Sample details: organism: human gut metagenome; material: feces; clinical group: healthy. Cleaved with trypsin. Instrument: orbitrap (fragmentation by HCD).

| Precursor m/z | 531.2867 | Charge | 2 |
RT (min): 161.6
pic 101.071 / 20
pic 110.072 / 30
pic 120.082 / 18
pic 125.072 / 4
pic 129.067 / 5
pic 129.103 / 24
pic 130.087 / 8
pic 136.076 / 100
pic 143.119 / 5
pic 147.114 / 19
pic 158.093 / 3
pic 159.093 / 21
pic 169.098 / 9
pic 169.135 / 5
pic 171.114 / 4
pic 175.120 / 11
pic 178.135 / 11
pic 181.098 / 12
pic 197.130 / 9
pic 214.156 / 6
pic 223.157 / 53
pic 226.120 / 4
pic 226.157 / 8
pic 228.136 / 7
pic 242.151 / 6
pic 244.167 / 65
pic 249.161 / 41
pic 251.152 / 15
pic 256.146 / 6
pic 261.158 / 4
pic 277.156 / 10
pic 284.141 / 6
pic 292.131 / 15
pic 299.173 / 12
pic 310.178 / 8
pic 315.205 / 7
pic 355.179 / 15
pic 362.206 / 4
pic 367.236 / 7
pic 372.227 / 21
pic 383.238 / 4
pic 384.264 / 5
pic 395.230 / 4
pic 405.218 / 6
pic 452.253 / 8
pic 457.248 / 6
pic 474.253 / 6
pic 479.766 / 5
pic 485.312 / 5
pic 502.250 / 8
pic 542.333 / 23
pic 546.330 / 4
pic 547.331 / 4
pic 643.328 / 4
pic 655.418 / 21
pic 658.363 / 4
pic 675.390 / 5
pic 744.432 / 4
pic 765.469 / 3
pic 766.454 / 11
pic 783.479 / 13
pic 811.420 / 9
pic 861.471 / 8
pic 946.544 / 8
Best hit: HIPAWFYK (prob. 0.90)
Modified residues: none | Theoretical neutral mass: 1060.5494 Da | Error: +8.9 ppm | Explained intensity: 41% | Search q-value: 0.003 | Neutral mass: 1060.559 Da
Assigned peaks:
147.114  y1
310.178  y2
457.248  y3
643.328  y4
811.420  y6
251.152  b2
129.103  y1-H2O
130.087  y1-NH3
223.157  a2
355.179  int. PAW
502.250  int. PAWF
110.072  Imm-H
120.082  Imm-F
136.076  Imm-Y
159.093  Imm-W